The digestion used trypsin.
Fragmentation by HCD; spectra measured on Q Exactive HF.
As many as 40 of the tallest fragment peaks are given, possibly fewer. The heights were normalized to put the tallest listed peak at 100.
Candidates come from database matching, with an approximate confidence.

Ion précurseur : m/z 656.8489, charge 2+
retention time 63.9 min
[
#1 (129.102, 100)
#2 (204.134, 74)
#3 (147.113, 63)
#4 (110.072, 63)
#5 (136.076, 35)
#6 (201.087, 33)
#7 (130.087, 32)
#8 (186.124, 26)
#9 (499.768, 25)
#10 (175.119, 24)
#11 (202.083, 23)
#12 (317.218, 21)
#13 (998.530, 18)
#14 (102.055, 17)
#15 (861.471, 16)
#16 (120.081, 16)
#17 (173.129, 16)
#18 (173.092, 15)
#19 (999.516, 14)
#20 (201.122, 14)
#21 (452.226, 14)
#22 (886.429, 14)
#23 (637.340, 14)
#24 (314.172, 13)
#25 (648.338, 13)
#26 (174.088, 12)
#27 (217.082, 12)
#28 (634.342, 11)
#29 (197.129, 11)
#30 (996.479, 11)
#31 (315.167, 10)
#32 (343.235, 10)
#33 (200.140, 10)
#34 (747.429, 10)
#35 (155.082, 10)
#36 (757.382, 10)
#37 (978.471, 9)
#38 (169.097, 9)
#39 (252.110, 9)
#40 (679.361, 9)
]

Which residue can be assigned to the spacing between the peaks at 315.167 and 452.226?
Observed 137.059, residue mass 137.059, matched to histidine (H).

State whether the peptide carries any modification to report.
Negative.

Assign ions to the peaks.
imm(E) = 102.055; imm(H) = 110.072; y1-H2O+ = 129.102; y1-NH3+ = 130.087; y1+ = 147.113; internal SL-CO = 173.129; a2+ = 174.088; y2-H2O+ = 186.124; internal SL = 201.122; b2+ = 202.083; y2+ = 204.134; internal SE = 217.082; internal HN = 252.110; b3+ = 315.167; y3+ = 317.218; b4+ = 452.226; y9++ = 499.768; y6+ = 634.342; precursor-NH3++ = 648.338; b6+ = 679.361; y7+ = 747.429; y8+ = 861.471; b9-H2O+ = 978.471; b9+ = 996.479; y9+ = 998.530

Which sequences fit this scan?
  NSLHNLTSEIGK | near certain, 99%

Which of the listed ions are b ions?
b2, b3, b4, b6 and b9.